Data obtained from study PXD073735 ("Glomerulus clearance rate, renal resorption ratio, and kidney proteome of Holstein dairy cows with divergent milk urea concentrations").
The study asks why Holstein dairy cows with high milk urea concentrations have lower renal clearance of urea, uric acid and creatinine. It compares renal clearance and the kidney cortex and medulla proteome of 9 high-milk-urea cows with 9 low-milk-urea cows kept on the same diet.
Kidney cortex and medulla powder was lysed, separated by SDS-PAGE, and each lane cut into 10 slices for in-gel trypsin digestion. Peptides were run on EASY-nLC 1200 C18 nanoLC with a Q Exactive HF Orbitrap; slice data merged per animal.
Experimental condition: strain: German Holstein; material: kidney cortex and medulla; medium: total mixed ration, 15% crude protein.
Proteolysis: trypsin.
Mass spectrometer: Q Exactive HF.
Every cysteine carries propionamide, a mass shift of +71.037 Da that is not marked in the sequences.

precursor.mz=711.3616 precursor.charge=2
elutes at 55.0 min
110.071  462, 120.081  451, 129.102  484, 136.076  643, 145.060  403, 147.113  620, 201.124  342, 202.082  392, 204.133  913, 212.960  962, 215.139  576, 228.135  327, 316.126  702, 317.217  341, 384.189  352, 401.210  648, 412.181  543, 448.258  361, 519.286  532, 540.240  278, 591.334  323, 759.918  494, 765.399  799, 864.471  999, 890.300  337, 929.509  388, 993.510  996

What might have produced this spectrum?
SGGNLEVM[Oxidation]GLMLGK
How sure: 95%

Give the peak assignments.
129.102 y1-H2O+
145.060 b2+
147.113 y1+
202.082 b3+
204.133 y2+
228.135 internal NL
316.126 b4+
317.217 y3+
412.181 b5-NH3+
448.258 y4+
540.240 b6-H2O+
765.399 y7+
864.471 y8+
929.509 y9-CH4SO+
993.510 y9+

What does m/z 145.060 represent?
m/z 145.060 represents b2+, namely the first 2 residues (SG), charge 1+.

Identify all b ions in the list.
b2, b3 and b4.

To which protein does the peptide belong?
COP9 signalosome complex subunit 5 (COPS5, A0AAA9T0R6), residues 71 to 84.

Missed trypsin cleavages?
Missed cleavages: none.